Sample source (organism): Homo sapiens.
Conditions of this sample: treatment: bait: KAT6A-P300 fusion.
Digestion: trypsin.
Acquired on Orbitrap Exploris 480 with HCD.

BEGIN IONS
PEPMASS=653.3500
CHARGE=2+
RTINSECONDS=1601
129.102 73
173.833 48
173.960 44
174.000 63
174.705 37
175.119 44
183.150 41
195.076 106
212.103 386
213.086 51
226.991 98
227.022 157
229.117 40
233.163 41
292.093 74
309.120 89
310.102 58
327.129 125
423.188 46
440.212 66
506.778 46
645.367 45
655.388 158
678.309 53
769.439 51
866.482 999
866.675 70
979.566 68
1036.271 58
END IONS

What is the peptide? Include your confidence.
NPDIPNPALAQR
Reliability: 99%

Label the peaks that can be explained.
y8 at 866.482; b2 at 212.103; y6 at 655.388; b3 at 327.129; b2-NH3 at 195.076; b3-H2O at 309.120; y9 at 979.566; b4 at 440.212; b3-NH3 at 310.102; internal-PD at 213.086; b4-NH3 at 423.188; y1 at 175.119; internal-DI at 229.117

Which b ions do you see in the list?
b2, b3 and b4.

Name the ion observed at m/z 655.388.
The peak at m/z 655.388 is the ion y6, which here means the last 6 residues (PALAQR), charge 1+.

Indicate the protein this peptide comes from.
SWI/SNF-related matrix-associated actin-dependent regulator of chromatin subfamily A member 1 (SMARCA1, P28370), residues 806 to 817.

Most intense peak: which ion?
m/z 866.482 is assigned as y8, that is, the last 8 residues (PNPALAQR), charge 1+.